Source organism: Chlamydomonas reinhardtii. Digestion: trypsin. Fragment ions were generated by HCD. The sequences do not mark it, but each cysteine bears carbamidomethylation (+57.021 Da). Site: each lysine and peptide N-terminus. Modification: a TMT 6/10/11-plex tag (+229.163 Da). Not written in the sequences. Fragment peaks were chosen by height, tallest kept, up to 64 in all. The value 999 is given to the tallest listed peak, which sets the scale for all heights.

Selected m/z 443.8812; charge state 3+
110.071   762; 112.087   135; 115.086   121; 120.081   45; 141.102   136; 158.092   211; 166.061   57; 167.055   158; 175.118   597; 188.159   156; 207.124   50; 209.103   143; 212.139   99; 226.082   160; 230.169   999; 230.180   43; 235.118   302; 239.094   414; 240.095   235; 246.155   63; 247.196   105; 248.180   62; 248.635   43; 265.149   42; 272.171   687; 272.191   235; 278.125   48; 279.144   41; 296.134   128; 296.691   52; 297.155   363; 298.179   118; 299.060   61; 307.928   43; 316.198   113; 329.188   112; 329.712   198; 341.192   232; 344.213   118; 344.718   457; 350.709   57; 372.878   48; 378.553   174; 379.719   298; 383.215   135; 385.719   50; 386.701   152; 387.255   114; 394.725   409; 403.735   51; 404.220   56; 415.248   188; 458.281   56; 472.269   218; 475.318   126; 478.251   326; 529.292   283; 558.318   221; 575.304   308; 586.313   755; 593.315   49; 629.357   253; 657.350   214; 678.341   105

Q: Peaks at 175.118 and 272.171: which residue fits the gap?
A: The interval measures 97.053 and matches proline (P), residue mass 97.053.

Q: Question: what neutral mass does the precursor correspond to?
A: Applying (m/z − 1.00728) × 3 yields 1328.622 Da.

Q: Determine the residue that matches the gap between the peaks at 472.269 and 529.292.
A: The distance between the peaks is 57.023, which fits the residue mass of glycine (G), 57.021.

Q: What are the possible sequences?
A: GGAGGGAPHS[Phospho]PR
Estimated confidence: 0.99

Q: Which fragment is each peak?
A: cleaved tag 230.169 | imm. H 110.071 | b6 586.313 | y2 272.171 | y1 175.118 | y4-H3PO4 478.251 | y5-H3PO4 575.304 | b5 529.292 | a7 629.357 | y3-H3PO4 341.192 | a6 558.318 | b4 472.269 | b7 657.350 | y1-NH3 158.092 | b3 415.248 | imm. R-NH3 112.087 | b2 344.213 | a3 387.255